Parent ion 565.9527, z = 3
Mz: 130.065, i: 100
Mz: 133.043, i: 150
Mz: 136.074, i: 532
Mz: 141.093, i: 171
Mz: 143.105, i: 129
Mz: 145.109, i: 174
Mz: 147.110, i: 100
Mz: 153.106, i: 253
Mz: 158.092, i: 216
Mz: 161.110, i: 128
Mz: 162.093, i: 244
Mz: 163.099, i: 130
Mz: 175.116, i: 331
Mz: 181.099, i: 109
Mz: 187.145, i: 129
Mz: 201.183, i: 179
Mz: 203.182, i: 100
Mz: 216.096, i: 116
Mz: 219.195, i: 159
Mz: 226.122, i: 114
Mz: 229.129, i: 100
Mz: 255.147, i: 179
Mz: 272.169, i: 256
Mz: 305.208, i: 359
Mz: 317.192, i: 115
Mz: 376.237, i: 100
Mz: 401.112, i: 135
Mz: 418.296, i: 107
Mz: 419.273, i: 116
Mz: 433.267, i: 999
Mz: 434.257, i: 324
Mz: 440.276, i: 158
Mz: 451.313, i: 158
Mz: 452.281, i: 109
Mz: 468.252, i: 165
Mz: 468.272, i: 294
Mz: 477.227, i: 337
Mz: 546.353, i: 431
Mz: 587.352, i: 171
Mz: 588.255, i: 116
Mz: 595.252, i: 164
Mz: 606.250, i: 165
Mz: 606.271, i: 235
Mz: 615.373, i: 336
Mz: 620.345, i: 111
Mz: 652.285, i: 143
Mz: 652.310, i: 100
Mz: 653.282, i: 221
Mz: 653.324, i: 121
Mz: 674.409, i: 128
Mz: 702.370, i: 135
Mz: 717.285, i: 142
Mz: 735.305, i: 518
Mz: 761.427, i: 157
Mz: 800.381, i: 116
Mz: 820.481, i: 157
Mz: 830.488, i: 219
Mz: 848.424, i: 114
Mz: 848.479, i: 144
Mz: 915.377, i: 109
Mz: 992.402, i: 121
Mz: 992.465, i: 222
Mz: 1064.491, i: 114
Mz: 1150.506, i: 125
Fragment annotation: 175.116 -> y1 +R; 317.192 -> y3 +AA; 477.227 -> y4 +C(+57.02); 606.271 -> y5 +E; 735.305 -> y6 +E; 992.465 -> y9 +GSI; 1150.506 -> y11 +SA; 433.267 -> b1 +(+304.21)-Q; 546.353 -> b2 +L; 848.479 -> b6; 158.092 -> y1-NH3; 229.129 -> y2-NH3; 588.255 -> y5-H2O; 717.285 -> y6-H2O; 615.373 -> b3-H2O; 820.481 -> a6; 216.096 -> int. SAG; 133.043 -> imm C(cam)
Proposed peptide: (+304.21)-QLSAGSIEEC(+57.02)AAR (99%)
Modifications: an iTRAQ 8-plex tag on the N-terminus and carbamidomethylation on C10
Matched intensity: 39%
Bond coverage: 9 of 12
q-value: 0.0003
Source protein: Plasminogen (PLG, A0ABI7ZLQ3)
Neutral mass: 1694.836 Da

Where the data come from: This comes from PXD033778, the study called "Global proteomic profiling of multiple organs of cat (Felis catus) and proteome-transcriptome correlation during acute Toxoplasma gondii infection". The material is from Felis catus. Sample conditions: time: 7 days post-infection. Protein cleavage by trypsin. The experiment used TripleTOF 5600 as its mass spectrometer.